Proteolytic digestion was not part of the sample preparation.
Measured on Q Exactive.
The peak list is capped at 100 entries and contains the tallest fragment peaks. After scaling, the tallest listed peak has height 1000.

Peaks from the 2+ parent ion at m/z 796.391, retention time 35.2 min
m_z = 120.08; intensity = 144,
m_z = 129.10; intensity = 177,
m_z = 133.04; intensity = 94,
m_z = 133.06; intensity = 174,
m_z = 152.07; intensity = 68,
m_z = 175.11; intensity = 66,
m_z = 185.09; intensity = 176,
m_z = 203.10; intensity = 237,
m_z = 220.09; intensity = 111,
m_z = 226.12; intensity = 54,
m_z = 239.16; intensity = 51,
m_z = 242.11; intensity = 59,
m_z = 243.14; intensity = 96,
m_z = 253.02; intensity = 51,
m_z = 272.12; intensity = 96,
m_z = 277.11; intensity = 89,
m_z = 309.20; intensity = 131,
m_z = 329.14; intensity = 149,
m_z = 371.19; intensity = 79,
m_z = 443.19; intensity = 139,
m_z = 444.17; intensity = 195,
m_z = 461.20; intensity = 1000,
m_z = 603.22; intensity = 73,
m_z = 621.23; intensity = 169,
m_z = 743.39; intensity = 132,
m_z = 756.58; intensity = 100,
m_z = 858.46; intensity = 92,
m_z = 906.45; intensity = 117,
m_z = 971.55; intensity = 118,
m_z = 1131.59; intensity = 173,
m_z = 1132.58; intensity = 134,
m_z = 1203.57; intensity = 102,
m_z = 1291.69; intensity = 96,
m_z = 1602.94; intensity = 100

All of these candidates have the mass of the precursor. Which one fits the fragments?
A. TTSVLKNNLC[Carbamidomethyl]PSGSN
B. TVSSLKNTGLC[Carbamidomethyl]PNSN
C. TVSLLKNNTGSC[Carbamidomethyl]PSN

TTSVLKNNLC[Carbamidomethyl]PSGSN, candidate A. Counting the matched b and y ions gives 10 for A, 2 for B and 4 for C.

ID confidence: 99%
Labelled peaks: y1 at 133.06, y2 at 220.09, y3 at 277.11, y5 at 461.20, y6 at 621.23, y11 at 1203.57, b2 at 203.10, b8 at 858.46, b9 at 971.55, b10 at 1131.59, y5-H2O at 443.19, y5-NH3 at 444.17, y6-H2O at 603.22, b2-H2O at 185.09, b3-H2O at 272.12, b4-H2O at 371.19, a2 at 175.11, int PSG at 242.11, int KN at 243.14, int PSGS at 329.14, immonium C(cam) at 133.04